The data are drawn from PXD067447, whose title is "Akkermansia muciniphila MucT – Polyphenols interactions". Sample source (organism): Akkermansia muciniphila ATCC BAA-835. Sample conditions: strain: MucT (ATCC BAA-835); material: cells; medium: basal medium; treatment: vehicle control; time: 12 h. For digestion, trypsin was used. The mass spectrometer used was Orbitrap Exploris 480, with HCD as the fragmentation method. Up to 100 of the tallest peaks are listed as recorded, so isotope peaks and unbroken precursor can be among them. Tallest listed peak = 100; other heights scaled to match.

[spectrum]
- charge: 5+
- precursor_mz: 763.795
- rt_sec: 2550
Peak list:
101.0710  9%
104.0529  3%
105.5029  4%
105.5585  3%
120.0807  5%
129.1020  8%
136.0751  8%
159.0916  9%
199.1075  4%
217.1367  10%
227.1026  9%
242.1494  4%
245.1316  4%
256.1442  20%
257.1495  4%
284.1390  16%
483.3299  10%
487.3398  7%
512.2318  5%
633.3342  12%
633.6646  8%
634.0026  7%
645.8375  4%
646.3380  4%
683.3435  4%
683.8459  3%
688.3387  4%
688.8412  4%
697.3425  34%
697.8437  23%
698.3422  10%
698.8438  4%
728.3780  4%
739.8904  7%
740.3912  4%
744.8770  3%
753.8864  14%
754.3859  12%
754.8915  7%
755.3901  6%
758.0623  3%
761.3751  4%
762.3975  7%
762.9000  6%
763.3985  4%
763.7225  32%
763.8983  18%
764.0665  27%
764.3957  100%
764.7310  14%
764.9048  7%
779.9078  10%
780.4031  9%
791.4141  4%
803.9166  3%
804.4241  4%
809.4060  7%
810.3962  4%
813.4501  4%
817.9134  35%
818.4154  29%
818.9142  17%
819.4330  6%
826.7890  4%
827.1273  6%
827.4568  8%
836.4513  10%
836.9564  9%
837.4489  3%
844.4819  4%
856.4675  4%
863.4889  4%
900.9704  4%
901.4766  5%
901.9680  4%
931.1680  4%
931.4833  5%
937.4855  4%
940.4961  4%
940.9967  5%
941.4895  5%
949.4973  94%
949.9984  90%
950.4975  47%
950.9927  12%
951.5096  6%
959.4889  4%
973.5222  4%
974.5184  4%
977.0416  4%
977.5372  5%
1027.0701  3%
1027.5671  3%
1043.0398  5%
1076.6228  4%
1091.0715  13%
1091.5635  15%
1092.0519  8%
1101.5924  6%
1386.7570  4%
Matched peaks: y(4) at 487.3398, y(7) at 844.4819, y(8) at 973.5222, y(9) at 1101.5924, y(12) at 1386.7570, y(14)++ at 779.9078, y(15)++ at 836.4513, y(16)++ at 900.9704, y(17)++ at 949.4973, y(17)+++ at 633.3342, y(19)++ at 1091.0715, b(5) at 483.3299, b(13)++ at 645.8375, b(14)++ at 697.3425, b(15)++ at 753.8864, b(16)++ at 817.9134, b(18)++ at 959.4889, b(23)+++ at 810.3962, y(1)-H2O at 129.1020, y(17)-H2O++ at 940.4961, b(3)-H2O++ at 120.0807, b(14)-H2O++ at 688.3387, b(15)-H2O++ at 744.8770, b(16)-NH3++ at 809.4060, int PE-CO at 199.1075, int PE at 227.1026, int IQ at 242.1494, int PW-CO at 256.1442, int PW at 284.1390, int PELGD at 512.2318, Imm-Q at 101.0710, Imm-Y at 136.0751, Imm-W at 159.0916, int PW-CO 13C at 257.1495, y(17)+++ 13C at 633.6646, y(17)+++ 13C2 at 634.0026, b(13)++ 13C at 646.3380, b(14)-H2O++ 13C at 688.8412, b(14)++ 13C at 697.8437, b(14)++ 13C2 at 698.3422, b(14)++ 13C3 at 698.8438, b(15)++ 13C at 754.3859, b(15)++ 13C2 at 754.8915, b(15)++ 13C3 at 755.3901, y(14)++ 13C at 780.4031, b(16)++ 13C at 818.4154, b(16)++ 13C2 at 818.9142, y(15)++ 13C at 836.9564, y(16)++ 13C at 901.4766, y(17)-H2O++ 13C at 940.9967, y(17)++ 13C at 949.9984, y(17)++ 13C2 at 950.4975, y(17)++ 13C3 at 950.9927, y(8) 13C at 974.5184
Interpretation: KGALIKTDEGGYGCIQPWPELGDATLQEELDALRK
Estimated confidence: secure
Modifications: none; Explained intensity: 64%; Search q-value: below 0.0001; From protein: Enolase C-terminal domain-containing protein (Amuc_1816, B2UN23); Location: 24-58; Order not fixed by the main ion series: K1-I5, K6-G13, P17-W18, G22-D23, A24-L26, E29-D31, A32-K35